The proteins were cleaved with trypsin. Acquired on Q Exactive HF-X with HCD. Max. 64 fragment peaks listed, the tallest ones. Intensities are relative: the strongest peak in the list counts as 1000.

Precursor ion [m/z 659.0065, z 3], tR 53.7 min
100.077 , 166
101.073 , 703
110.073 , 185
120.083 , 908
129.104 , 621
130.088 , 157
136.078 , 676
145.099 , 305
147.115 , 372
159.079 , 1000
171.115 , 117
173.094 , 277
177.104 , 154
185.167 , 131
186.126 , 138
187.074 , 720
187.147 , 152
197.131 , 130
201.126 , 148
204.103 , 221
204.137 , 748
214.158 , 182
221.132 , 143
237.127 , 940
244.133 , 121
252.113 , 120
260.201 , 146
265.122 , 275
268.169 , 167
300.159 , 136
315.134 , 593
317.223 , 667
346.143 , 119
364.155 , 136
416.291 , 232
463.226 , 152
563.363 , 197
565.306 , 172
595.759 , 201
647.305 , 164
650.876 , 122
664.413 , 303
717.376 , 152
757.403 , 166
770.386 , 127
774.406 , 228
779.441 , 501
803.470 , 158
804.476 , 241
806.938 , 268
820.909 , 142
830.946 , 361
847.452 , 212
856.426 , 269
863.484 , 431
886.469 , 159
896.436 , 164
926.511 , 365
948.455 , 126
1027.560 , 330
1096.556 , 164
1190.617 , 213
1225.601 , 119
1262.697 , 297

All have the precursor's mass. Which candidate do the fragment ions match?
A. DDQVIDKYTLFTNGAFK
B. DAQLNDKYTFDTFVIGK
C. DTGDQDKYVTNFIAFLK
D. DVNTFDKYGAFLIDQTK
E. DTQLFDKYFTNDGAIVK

B
Tally of matched b and y ions: 1 for A, 16 for B, 3 for C, 1 for D and 1 for E.

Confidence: very strong
Matched peaks: immonium Q = 101.073, immonium F = 120.083, y1-H2O = 129.104, y1-NH3 = 130.088, immonium Y = 136.078, y1 = 147.115, a2 = 159.079, internal IG = 171.115, y2-H2O = 186.126, b2 = 187.074, y2 = 204.137, internal YT-CO = 237.127, internal DK = 244.133, internal YT = 265.122, b3 = 315.134, y3 = 317.223, internal TFD-H2O = 346.143, internal TFD = 364.155, y4 = 416.291, internal DTFV = 463.226, y5 = 563.363, b11-H2O²⁺ = 647.305, y6 = 664.413, y12²⁺ = 717.376, y13²⁺ = 774.406, y7 = 779.441, y14²⁺ = 830.946, y15-NH3²⁺ = 886.469, y8 = 926.511, b8 = 948.455, y9 = 1027.560, y10 = 1190.617